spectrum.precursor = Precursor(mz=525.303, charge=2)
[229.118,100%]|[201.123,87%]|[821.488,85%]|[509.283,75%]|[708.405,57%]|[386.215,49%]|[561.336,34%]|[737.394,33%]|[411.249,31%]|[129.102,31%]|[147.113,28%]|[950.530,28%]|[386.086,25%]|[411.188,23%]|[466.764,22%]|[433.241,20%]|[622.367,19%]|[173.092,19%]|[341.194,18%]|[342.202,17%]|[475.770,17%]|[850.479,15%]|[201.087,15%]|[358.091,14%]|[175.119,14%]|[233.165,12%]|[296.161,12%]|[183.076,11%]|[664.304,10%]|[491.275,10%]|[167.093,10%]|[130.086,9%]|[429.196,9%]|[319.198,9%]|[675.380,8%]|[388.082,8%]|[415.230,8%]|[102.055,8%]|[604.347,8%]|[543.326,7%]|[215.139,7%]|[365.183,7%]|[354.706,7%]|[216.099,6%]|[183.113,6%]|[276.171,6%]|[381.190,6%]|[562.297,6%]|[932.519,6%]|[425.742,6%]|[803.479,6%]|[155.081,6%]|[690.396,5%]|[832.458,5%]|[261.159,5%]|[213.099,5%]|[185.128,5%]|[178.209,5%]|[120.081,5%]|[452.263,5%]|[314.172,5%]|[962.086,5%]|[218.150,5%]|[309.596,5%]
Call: VELFKNTAK
Confidence: 0.99
Chemical formula: C48H80N12O14
Calculated mass: 1048.5917 Da
Share of listed intensity explained: 60%
From protein: Hypothetical lipoprotein (Fjoh_0405, A5FMX3)
Location: 67-75
Taxon: Flavobacterium johnsoniae
Interpreted peaks: 102.06 immonium E; 120.08 immonium F; 129.10 y(1)-H2O; 130.09 y(1)-NH3; 147.11 y(1); 155.08 TA-H2O internal; 173.09 TA internal; 201.12 a(2); 216.10 NT internal; 218.15 y(2); 229.12 b(2); 233.17 LF-CO internal; 261.16 LF internal; 276.17 FK internal; 319.20 y(3); 342.20 b(3); 354.71 y(6)++; 411.25 y(7)++; 415.23 y(4)-H2O; 433.24 y(4); 466.76 y(8)-H2O++; 475.77 y(8)++; 543.33 y(5)-H2O; 561.34 y(5); 690.40 y(6)-H2O; 708.41 y(6); 803.48 y(7)-H2O; 821.49 y(7); 832.46 b(7); 932.52 y(8)-H2O; 950.53 y(8)

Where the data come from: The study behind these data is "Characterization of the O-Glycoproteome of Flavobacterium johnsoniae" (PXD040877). Sampled organism(s): Flavobacterium johnsoniae UW101. Sample conditions: strain: UW101; extract: SDS-PAGE gel bands, trypsin digest. The proteins were cleaved with trypsin. The mass spectrometer was Orbitrap Fusion Lumos.